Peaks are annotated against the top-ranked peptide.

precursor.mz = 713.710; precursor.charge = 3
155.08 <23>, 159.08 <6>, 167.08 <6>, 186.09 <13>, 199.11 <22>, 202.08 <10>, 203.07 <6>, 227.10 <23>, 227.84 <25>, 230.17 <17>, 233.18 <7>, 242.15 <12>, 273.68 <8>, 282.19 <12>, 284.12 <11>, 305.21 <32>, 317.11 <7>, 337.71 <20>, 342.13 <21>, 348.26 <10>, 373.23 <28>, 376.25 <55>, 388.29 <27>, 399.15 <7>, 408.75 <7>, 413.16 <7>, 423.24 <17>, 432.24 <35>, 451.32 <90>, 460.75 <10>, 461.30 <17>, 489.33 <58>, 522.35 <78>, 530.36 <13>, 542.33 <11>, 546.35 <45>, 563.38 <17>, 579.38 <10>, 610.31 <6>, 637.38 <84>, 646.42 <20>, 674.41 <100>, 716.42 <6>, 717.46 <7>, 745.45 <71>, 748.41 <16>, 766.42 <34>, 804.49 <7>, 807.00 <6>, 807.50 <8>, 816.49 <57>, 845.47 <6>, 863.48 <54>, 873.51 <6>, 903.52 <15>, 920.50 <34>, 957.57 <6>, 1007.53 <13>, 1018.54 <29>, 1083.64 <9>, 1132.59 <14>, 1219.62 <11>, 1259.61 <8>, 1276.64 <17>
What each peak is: y1 451.32, y2 522.35, y3 637.38, y4 766.42, y5 863.48, y5++ 432.24, y6 920.50, y6++ 460.75, y7 1007.53, b1 376.25, b2 489.33, b3 546.35, b4 674.41, b5 745.45, b6 816.49, b7 903.52, b8 1018.54, b9 1132.59, b10 1219.62, b11 1276.64, y4-H2O 748.41, y5-H2O 845.47, y5-H2O++ 423.24, b11-NH3 1259.61, a1 348.26, a4 646.42, a5 717.46, internal GP 155.08, internal AS 159.08, internal GQ 186.09, internal PE-CO 199.11, internal NS 202.08, internal SD 203.07, internal PE 227.10, internal GPE 284.12, internal SDN 317.11, internal PED 342.13, internal GPED 399.15, internal PEDA 413.16, cleaved tag 305.21
Putative peptide: [TMTpro]-ALGQAASDNSGPEDAK[TMTpro]
ID confidence: 99%
Formula: C77[13C]14H149N21[15N]4O33
Monoisotopic mass: 2138.1101 Da
Share of listed intensity explained: 80%
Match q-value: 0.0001
Observed mass: 2138.108 Da
Residues whose order the peaks leave open: none

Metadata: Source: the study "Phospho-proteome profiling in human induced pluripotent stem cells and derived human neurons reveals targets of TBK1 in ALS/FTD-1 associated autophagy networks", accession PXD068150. The specimen is from Homo sapiens. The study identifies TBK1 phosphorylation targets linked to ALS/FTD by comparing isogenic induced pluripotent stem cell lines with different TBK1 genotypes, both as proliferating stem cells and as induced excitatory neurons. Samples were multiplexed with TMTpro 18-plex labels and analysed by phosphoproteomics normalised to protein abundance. Sample conditions: method: TMTpro 18-plex, Orbitrap HCD MS2. The digest was prepared with trypsin. Acquired with HCD fragmentation.